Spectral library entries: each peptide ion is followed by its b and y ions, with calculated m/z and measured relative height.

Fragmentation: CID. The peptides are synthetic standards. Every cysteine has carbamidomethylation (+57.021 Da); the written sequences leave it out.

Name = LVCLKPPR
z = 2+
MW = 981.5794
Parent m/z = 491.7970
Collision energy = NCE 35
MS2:
175.119 [79][y(1)] 213.160 [73][b(2)] 249.163 [15][y(4)(2+)] 272.172 [55][y(2)]
356.215 [21][b(6)(2+)] 369.224 [835][y(3)] 373.190 [352][b(3)] 385.721 [999][y(6)(2+)]
435.255 [181][y(7)(2+)] 486.274 [177][b(4)] 497.319 [177][y(4)] 610.404 [232][y(5)]
614.369 [72][b(5)] 711.422 [10][b(6)] 770.434 [275][y(6)] 808.475 [12][b(7)]
869.503 [12][y(7)]

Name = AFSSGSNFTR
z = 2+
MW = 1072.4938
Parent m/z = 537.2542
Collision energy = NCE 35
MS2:
175.119 [40][y(1)] 219.113 [292][b(2)] 276.167 [77][y(2)] 306.145 [124][b(3)]
341.169 [1][y(6)(2+)] 384.685 [5][y(7)(2+)] 393.177 [44][b(4)] 423.235 [61][y(3)]
428.201 [344][y(8)(2+)] 450.198 [44][b(5)] 501.736 [101][y(9)(2+)] 537.230 [1][b(6)]
537.278 [1][y(4)] 624.310 [146][y(5)] 651.273 [21][b(7)] 681.331 [335][y(6)]
768.363 [291][y(7)] 798.342 [45][b(8)] 855.396 [999][y(8)] 899.389 [36][b(9)]
1002.464 [1][y(9)]

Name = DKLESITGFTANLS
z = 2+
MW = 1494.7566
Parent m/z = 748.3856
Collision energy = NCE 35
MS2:
219.134 [24][y(2)] 244.129 [16][b(2)] 333.177 [40][y(3)] 357.213 [23][b(3)]
394.213 [11][b(7)(2+)] 404.214 [40][y(4)] 486.256 [163][b(4)] 496.258 [14][b(9)(2+)]
505.262 [264][y(5)] 573.288 [79][b(5)] 582.301 [36][b(11)(2+)] 639.322 [358][b(12)(2+)]
652.330 [89][y(6)] 686.372 [984][b(6)] 695.864 [999][b(13)(2+)] 709.352 [207][y(7)]
787.420 [317][b(7)] 810.399 [574][y(8)] 844.441 [97][b(8)] 923.483 [77][y(9)]
991.509 [762][b(9)] 1010.515 [197][y(10)] 1092.557 [172][b(10)] 1139.558 [40][y(11)]
1163.594 [187][b(11)] 1252.642 [61][y(12)] 1277.637 [203][b(12)] 1390.721 [3][b(13)]

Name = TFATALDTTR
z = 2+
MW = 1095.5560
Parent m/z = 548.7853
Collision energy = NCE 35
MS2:
175.119 [46][y(1)] 249.123 [367][b(2)] 276.167 [46][y(2)] 303.166 [12][y(5)(2+)]
320.160 [157][b(3)] 377.214 [94][y(3)] 389.209 [17][y(7)(2+)] 421.208 [137][b(4)]
424.727 [46][y(8)(2+)] 492.241 [559][y(4)] 492.245 [559][b(5)] 498.261 [46][y(9)(2+)]
605.325 [627][y(5)] 605.329 [627][b(6)] 676.362 [355][y(6)] 720.356 [49][b(7)]
777.410 [444][y(7)] 821.404 [49][b(8)] 848.447 [999][y(8)] 922.452 [23][b(9)]
995.516 [3][y(9)]

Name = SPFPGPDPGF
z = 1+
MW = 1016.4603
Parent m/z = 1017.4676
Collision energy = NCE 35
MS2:
320.160 [55][y(3)] 332.160 [4][b(3)] 429.213 [5][b(4)] 435.187 [5][y(4)]
486.235 [24][b(5)] 532.240 [42][y(5)] 583.287 [4][b(6)] 589.262 [28][y(6)]
686.314 [999][y(7)] 698.314 [438][b(7)] 795.367 [3][b(8)] 833.383 [441][y(8)]
852.389 [34][b(9)] 930.436 [14][y(9)]